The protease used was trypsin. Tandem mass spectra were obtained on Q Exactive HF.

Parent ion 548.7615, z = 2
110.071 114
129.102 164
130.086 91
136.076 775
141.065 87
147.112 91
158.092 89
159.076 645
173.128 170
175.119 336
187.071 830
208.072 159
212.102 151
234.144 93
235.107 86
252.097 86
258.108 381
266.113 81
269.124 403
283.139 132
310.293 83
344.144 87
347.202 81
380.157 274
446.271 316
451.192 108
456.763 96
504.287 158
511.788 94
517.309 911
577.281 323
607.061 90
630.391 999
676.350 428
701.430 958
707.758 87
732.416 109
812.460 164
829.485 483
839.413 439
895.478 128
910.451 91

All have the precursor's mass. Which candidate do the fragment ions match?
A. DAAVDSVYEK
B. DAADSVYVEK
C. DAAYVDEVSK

Answer: C

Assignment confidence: 0.99
Assigned peaks:
129.10  y1-H2O
130.09  y1-NH3
136.08  immonium Y
147.11  y1
159.08  a2
187.07  b2
234.14  y2
258.11  b3
344.14  internal VDE
577.28  y5
676.35  y6
839.41  y7
910.45  y8